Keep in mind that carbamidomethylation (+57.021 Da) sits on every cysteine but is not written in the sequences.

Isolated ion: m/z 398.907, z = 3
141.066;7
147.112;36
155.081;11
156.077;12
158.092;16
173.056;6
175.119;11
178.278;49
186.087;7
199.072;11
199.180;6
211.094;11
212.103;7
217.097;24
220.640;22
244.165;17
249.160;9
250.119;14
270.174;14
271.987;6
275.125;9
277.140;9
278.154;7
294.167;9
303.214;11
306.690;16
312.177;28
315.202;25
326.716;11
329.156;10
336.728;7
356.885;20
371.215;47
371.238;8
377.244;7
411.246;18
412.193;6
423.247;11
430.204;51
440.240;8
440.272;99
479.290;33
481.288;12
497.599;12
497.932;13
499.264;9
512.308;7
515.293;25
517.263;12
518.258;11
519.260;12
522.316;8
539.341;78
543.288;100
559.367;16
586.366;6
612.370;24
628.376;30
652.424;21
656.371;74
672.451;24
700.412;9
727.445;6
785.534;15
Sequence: [Carbamyl]-ERTLLVHRK
How sure: 65%
Measured neutral mass: 1193.699 Da
Peak identities: y1 = 147.112 | y2 = 303.214 | y3 = 440.272 | y3++ = 220.640 | y4 = 539.341 | y4++ = 270.174 | y5 = 652.424 | y5++ = 326.716 | b1 = 173.056 | b2 = 329.156 | b3 = 430.204 | b4 = 543.288 | b5 = 656.371 | y3-NH3 = 423.247 | y4-NH3 = 522.316 | b2-H2O++ = 156.077 | b3-H2O = 412.193 | a4 = 515.293 | a5 = 628.376 | int. HR = 294.167 | int. RTL = 371.238

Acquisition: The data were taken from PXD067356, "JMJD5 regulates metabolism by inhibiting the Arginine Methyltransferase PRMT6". Organisms in this study: Homo sapiens and Mus musculus. Experimental condition: genotype: JMJD5 catalytically dead mutant. Digestion protease: trypsin. Which instrument and fragmentation? Orbitrap Fusion Lumos and HCD.